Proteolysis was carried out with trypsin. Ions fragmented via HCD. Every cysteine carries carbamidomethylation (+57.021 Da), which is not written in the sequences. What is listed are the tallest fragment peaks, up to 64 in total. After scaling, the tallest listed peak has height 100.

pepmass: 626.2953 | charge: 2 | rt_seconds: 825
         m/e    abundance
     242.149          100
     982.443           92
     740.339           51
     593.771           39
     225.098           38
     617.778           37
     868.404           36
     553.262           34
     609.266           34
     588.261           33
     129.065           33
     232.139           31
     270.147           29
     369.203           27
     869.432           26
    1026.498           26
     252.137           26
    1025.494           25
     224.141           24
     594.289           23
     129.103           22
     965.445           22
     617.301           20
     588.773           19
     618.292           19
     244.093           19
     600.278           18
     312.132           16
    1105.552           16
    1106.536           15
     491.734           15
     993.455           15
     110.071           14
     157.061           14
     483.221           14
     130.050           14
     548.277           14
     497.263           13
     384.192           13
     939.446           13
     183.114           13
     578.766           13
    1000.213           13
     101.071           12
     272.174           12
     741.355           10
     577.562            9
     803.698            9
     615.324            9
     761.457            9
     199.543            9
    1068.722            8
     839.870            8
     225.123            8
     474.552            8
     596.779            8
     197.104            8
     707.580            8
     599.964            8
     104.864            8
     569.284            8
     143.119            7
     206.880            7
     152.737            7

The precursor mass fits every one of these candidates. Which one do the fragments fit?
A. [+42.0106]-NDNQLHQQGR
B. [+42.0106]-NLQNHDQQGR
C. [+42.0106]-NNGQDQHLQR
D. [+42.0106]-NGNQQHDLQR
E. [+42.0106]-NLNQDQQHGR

Which one? E, [+42.0106]-NLNQDQQHGR. Matching the b and y ions to the spectrum gives 3 for A, 7 for B, 2 for C, 2 for D and 11 for E.

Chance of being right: 99%
What each peak is: 242.149 is a2 | 982.443 is y8 | 740.339 is y6 | 617.778 is prec-NH3²⁺ | 868.404 is y7 | 609.266 is b5-H2O | 129.065 is a1 | 232.139 is y2 | 270.147 is b2 | 369.203 is y3 | 252.137 is b2-H2O | 617.301 is prec-H2O²⁺ | 244.093 is int(QD) | 491.734 is y8²⁺ | 110.071 is immonium H | 157.061 is b1 | 483.221 is y8-NH3²⁺ | 548.277 is y9²⁺ | 497.263 is y4 | 384.192 is b3 | 101.071 is immonium Q